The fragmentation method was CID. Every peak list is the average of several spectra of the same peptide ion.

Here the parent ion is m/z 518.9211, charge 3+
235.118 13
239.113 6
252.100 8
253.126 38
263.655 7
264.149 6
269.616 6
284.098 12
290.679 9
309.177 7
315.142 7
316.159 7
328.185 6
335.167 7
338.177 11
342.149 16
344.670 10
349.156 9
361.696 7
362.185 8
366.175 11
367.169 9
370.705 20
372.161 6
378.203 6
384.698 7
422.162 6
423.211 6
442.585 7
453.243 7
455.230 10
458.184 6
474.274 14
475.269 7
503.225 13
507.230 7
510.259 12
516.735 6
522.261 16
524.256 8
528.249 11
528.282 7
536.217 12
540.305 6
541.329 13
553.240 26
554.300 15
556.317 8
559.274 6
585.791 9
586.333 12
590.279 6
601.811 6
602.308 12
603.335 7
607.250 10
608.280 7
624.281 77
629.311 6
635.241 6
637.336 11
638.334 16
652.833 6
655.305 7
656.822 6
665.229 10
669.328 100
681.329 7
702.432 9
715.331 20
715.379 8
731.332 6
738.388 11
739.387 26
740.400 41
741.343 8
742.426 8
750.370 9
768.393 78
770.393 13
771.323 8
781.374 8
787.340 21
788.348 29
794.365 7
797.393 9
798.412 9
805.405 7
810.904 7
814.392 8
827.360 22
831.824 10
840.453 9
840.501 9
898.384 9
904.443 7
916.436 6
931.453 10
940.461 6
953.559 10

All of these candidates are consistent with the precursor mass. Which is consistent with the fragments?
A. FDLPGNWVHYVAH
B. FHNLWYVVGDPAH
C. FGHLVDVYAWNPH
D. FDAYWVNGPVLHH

C. b and y ions matched: 1 for A, 1 for B, 13 for C and 0 for D.

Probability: 0.99
Fragment matches: y2 +PH (253.126), y3 +N (367.169), y4 +W (553.240), y5 +A (624.281), y6 +Y (787.340), b3 +FGH (342.149), b4 +L (455.230), b5 +V (554.300), b6 +D (669.328), b6 2+ (335.167), b7 +V (768.393), b7 2+ (384.698), b8 +Y (931.453), y2-H2O (235.118), y3-H2O (349.156), y4-NH3 (536.217), y5-NH3 (607.250), b7-H2O (750.370), b10-H2O 2+ (585.791), a7 (740.400), internal-LVD (328.185), internal-AWN (372.161)